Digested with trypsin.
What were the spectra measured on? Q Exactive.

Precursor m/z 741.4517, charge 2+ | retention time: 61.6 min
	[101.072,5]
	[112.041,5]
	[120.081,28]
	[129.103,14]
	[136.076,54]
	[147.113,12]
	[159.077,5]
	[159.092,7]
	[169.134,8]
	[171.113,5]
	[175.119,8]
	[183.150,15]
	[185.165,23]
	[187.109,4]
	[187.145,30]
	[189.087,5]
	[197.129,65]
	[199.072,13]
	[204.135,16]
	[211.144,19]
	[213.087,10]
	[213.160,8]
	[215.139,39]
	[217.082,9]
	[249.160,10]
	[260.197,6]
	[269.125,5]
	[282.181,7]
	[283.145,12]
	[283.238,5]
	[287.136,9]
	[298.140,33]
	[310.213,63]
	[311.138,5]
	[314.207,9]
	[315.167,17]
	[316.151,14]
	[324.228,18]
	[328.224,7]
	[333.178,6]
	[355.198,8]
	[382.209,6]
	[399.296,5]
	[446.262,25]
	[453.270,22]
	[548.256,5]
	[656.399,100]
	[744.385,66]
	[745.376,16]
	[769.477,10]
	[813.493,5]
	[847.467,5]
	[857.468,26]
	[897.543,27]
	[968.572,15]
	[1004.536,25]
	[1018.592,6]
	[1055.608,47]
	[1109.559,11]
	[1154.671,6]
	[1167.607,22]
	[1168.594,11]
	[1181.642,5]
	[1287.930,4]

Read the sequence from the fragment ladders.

For the precursor at m/z 741.4517 in charge state 2+, the neutral mass is 1480.889 Da.

y ladder, read from the C-terminal end, beginning with water plus a proton (19.018):
y1 147.113: +128.095 = K
y2 204.135: +57.022 = G
y3 333.178: +129.043 = E
y4 446.262: +113.084 = L/I
y6 656.399: +210.137 = perhaps L/I + P (order unknown)
y7 769.477: +113.078 = L/I
y ion 897.543: +128.066 = perhaps Q, or A + G (order unknown)
y ion 968.572: +71.029 = A
y ion 1055.608: +87.036 = S
y ion 1154.671: +99.063 = V
The whole peptide (MH+) lies 327.23 above the last y ion, matching residues left unassigned

With a proton (1.007) as the starting point, the b ladder from the N-terminus reads:
b2 215.139: +214.132 = perhaps L/I + T (order unknown)
b3 328.224: +113.085 = L/I

Combined: [214.132 Da]LVSA[128.066 Da]L[210.137 Da]LEGK. These steps give only the mass of each gap. Leu and Ile weigh the same, so both are written L.

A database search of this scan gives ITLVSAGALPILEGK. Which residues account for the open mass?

The gap of 214.132 is IT, calculated 214.132.
The gap of 128.066 is GA, calculated 128.059.
The gap of 210.137 is PI, calculated 210.137.
Whole peptide: calculated 1480.886 Da, measured 1480.889.

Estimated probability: 99%
Fragment assignments:
m/z 129.103: y1-H2O
m/z 147.113: y1
m/z 159.077: internal SA
m/z 183.150: internal LP-CO
m/z 185.165: internal LV-CO
m/z 187.109: y2-NH3
m/z 187.145: a2
m/z 197.129: b2-H2O
m/z 204.135: y2
m/z 211.144: internal LP
m/z 213.160: internal LV
m/z 215.139: b2
m/z 282.181: internal ALP
m/z 287.136: internal SAGA
m/z 310.213: b3-H2O
m/z 314.207: internal TLV
m/z 315.167: y3-H2O
m/z 316.151: y3-NH3
m/z 324.228: internal LPI
m/z 328.224: b3
m/z 333.178: y3
m/z 446.262: y4
m/z 453.270: internal PILE
m/z 656.399: y6
m/z 769.477: y7
m/z 897.543: y9
m/z 968.572: y10
m/z 1055.608: y11
m/z 1154.671: y12
Likely co-fragmented peptide: DTVYFLPVMNQR (2+, m/z 741.88): y1 175.119, b2 217.082, y6 744.385, y7 857.468, y8 1004.536, y9 1167.607